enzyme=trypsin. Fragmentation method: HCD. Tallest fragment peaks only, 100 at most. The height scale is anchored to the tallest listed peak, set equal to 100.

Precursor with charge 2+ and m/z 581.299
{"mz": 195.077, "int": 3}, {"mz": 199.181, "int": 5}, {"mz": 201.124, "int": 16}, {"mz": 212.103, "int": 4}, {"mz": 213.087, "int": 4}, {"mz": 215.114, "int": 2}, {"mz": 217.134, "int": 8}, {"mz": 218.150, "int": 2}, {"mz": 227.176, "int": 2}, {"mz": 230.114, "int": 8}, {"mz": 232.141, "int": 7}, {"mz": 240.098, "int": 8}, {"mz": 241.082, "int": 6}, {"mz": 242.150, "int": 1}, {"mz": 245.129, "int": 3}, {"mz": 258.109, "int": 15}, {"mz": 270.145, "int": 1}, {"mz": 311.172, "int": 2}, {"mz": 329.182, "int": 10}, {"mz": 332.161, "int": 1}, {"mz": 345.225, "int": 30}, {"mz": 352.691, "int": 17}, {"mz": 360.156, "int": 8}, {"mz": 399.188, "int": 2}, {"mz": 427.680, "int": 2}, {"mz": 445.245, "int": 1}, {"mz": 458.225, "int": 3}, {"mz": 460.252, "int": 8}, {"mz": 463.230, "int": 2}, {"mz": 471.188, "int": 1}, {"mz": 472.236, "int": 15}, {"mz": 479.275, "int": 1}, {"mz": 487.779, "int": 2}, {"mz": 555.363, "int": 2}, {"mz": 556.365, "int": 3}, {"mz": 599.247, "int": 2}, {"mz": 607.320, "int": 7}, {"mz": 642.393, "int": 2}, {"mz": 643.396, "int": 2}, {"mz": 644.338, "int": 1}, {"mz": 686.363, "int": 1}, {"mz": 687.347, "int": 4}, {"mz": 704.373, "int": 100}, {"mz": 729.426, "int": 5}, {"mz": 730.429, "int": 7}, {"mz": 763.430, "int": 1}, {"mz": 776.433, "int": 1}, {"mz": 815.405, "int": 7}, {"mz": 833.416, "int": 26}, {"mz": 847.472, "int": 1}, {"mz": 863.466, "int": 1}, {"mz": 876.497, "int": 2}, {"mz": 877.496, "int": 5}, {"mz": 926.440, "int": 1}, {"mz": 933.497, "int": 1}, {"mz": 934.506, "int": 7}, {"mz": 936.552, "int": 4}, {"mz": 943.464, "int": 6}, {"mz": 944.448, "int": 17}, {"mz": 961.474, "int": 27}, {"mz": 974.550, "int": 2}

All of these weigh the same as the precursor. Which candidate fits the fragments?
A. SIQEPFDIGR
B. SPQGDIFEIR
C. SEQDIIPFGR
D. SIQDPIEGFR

The answer is A, SIQEPFDIGR.

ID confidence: 99%
Fragment matches: y6 704.373, y3 345.225, y8 961.474, y7 833.416, y8-NH3 944.448, y6++ 352.691, b2 201.124, y8-H2O++ 472.236, QE internal 258.109, b3 329.182, PFD internal 360.156, PF-CO internal 217.134, QE-CO internal 230.114, y4 460.252, QE-H2O internal 240.098, y5 607.320, y2 232.141, y7-H2O 815.405, y8-H2O 943.464, y6-NH3 687.347, PF internal 245.129, b4 458.225, y2-NH3 215.114, b3-H2O 311.172, IQ internal 242.150, y6-H2O 686.363